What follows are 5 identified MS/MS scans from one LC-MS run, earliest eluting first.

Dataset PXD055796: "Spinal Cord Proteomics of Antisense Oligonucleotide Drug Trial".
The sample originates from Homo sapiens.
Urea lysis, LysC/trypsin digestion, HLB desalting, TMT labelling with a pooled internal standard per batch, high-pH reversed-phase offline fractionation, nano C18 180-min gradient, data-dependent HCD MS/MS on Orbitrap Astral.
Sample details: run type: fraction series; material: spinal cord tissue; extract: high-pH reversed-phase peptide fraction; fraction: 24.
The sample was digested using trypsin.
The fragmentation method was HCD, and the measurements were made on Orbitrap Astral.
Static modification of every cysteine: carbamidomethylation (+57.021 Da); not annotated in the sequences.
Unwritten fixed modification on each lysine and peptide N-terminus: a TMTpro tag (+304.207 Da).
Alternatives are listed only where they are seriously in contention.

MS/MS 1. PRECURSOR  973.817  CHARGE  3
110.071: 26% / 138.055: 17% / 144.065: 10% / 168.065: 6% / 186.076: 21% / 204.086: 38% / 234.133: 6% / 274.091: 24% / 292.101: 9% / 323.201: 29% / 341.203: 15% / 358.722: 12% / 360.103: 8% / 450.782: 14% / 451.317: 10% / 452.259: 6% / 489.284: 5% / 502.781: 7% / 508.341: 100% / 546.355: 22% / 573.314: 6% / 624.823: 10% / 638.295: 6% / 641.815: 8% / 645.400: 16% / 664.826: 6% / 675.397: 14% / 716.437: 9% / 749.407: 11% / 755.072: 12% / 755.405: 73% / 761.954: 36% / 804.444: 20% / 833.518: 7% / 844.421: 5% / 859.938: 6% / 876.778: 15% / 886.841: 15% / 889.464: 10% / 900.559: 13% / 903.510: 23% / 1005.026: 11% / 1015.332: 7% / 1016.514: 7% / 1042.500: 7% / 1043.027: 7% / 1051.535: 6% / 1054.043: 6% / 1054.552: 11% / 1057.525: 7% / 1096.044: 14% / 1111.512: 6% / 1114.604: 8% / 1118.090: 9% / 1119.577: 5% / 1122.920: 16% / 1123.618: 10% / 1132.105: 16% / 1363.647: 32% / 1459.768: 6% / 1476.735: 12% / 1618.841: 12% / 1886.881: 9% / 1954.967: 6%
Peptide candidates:
- QLEEVT[Glycan:O-HexNAc1Hex1NeuAc1]DEDIAAHGK [strong, 90%]
PTMs: O-linked sugar of composition HexNAc1Hex1NeuAc1 on T6 | Bonds covered: 11 of 14
Ion assignments: 508.341 y2, 204.086 HexNAc oxonium, 1363.647 b9, 323.201 y3(2+), 110.071 imm. H, 274.091 NeuAc-H2O oxonium, 903.510 b5, 546.355 b2, 186.076 HexNAc-H2O oxonium, 804.444 b4, 138.055 HexNAc fragment oxonium, 1132.105 Y0(2+), 645.400 y3, 450.782 y6(2+), 675.397 b3, 900.559 y6, 755.072 Y0(3+), 1476.735 b10, 358.722 y4(2+), 144.065 HexNAc fragment oxonium, 451.317 y1, 292.101 NeuAc oxonium, 716.437 y4, 360.103 int DED, 1459.768 y11, 168.065 HexNAc-2H2O oxonium, 1119.577 b7

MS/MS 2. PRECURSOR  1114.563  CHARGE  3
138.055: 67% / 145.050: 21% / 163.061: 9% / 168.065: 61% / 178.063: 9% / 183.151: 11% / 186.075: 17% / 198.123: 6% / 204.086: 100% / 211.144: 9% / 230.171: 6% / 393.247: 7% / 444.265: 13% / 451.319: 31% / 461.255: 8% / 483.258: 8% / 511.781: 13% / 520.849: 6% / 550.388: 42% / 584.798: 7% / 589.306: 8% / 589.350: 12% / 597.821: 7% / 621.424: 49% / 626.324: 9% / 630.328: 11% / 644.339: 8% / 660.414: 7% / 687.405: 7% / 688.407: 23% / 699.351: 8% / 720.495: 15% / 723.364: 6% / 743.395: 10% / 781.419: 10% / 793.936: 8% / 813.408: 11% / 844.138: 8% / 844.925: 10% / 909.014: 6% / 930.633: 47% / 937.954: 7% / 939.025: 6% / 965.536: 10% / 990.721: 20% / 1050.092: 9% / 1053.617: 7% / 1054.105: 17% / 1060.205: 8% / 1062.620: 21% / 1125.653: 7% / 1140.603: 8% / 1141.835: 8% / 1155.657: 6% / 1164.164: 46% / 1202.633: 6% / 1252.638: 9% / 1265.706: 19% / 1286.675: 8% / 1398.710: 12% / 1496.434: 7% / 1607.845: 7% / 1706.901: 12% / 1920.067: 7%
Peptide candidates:
- FHVN[Glycan:HexNAc2Hex5]YTQPLVAVK with an M+1 precursor [strong, 90%]
PTMs: an N-glycan of composition HexNAc2Hex5 on N4 | Bonds covered: 8 of 12
Ion assignments: 204.086 HexNAc oxonium, 138.055 HexNAc fragment oxonium, 168.065 HexNAc-2H2O oxonium, 621.424 y3, 930.633 y6, 1164.164 Y1(2+), 550.388 y2, 451.319 y1, 688.407 b3, 1062.620 Y0(2+), 1265.706 Y2(2+), 186.075 HexNAc-H2O oxonium, 720.495 y4, 589.350 b2, 183.151 int PL-28, 211.144 int PL, 589.306 b7-17(2+), 844.138 Y2(3+), 483.258 b5(2+), 660.414 a3, 597.821 b7(2+)

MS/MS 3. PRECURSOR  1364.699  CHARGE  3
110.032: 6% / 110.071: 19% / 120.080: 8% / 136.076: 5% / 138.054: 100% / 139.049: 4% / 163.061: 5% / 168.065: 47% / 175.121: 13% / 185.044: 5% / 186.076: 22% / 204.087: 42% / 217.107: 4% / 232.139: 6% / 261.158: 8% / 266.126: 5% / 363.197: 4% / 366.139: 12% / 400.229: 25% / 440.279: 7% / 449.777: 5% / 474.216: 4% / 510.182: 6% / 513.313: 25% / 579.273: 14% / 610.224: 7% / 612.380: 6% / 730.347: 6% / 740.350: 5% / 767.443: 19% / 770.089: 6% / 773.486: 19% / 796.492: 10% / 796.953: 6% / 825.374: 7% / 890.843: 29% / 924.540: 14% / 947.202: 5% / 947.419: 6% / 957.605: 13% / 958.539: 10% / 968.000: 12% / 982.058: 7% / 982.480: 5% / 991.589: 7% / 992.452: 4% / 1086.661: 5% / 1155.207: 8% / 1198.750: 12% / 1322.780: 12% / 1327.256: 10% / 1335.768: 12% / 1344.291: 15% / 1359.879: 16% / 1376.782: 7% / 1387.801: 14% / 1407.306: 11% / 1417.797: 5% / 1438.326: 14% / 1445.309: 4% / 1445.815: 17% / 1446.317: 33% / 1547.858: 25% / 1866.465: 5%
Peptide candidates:
- QLINALQINNTAVGHALVLPAGR plus an N-glycan near 1404 Da; its composition is open, taking the precursor as the M+1 isotope peak [strong, 90%]
Ion assignments: 138.054 HexNAc fragment oxonium, 168.065 HexNAc-2H2O oxonium, 204.087 HexNAc oxonium, 1446.317 Y1(2+) 13C, 400.229 y4, 513.313 y5, 186.076 HexNAc-H2O oxonium, 773.486 b4, 110.071 imm. H, 1445.815 Y1(2+), 1344.291 Y0(2+), 957.605 b6, 175.121 y1, 1198.750 b8, 366.139 HexHexNAc oxonium, 796.492 y8, 982.058 b16(2+), 232.139 y2, 612.380 y6, 266.126 int GHA

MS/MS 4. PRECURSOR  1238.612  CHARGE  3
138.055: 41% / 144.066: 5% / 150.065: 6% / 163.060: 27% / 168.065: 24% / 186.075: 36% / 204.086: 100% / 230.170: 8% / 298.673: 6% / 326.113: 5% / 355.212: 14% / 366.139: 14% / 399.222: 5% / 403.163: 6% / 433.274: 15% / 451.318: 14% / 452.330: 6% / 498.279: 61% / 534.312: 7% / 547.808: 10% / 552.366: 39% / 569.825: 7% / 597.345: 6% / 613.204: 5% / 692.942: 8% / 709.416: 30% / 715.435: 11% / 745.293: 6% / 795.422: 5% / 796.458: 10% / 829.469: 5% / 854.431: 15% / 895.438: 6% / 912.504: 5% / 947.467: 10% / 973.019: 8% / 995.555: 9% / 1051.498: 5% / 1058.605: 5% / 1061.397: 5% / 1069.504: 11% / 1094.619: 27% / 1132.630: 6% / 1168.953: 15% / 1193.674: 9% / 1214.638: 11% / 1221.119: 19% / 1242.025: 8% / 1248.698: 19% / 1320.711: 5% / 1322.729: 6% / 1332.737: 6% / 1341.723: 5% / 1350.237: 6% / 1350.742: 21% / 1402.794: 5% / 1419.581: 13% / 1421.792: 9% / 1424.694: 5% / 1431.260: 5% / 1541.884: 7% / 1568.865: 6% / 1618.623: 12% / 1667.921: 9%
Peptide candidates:
- QYLSQAVVEVFVN[Glycan:HexNAc2Hex5]YTK with an M+1 precursor [strong, 90%]
PTMs: an N-glycan of composition HexNAc2Hex5 on N13 | Bonds covered: 13 of 15
Ion assignments: 204.086 HexNAc oxonium, 138.055 HexNAc fragment oxonium, 552.366 y2, 186.075 HexNAc-H2O oxonium, 709.416 b3, 1094.619 b7, 168.065 HexNAc-2H2O oxonium, 1350.742 Y1(2+) 13C, 1248.698 Y0(2+), 433.274 b1, 366.139 HexHexNAc oxonium, 451.318 y1, 715.435 y3, 796.458 b4, 1421.792 b10, 995.555 b6, 1193.674 b8, 1667.921 b12, 1350.237 Y1(2+), 1322.729 b9, 1568.865 b11, 399.222 int AVVE, 1402.794 y9, 829.469 y4, 144.066 HexNAc fragment oxonium

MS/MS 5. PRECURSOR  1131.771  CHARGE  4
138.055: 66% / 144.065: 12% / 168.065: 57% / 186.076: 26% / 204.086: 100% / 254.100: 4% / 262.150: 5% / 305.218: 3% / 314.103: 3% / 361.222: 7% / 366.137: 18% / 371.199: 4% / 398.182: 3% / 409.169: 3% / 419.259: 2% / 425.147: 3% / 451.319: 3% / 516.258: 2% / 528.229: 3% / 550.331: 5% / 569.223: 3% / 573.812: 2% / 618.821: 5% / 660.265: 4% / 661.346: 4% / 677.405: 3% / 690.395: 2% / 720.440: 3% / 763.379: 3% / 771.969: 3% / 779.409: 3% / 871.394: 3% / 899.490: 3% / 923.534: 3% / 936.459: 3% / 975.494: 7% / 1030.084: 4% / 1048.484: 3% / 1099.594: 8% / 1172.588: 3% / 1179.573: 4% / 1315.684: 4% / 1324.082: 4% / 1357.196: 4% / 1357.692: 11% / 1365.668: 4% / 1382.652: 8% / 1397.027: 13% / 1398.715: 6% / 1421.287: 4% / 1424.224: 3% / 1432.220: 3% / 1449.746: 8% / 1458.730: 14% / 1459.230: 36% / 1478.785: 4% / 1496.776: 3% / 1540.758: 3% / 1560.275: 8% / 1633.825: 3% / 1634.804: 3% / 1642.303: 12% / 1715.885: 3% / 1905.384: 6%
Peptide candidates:
- MLN[Glycan:HexNAc5Hex4Fuc1]TSSLLEQLNEQFNWVSR with an M+1 precursor [strong, 90%]
PTMs: an N-glycan of composition HexNAc5Hex4Fuc1 on N3 | Bonds covered: 6 of 19
Ion assignments: 204.086 HexNAc oxonium, 138.055 HexNAc fragment oxonium, 168.065 HexNAc-2H2O oxonium, 1459.230 Y1(2+) 13C, 186.076 HexNAc-H2O oxonium, 366.137 HexHexNAc oxonium, 1458.730 Y1(2+), 144.065 HexNAc fragment oxonium, 1357.692 Y0(2+) 13C, 1560.275 Y2(2+), 975.494 y16(2+), 361.222 y3, 262.150 y2, 661.346 y5, 1357.196 Y0(2+), 1179.573 y9, 936.459 y7, 305.218 tag ion, 1048.484 y8-17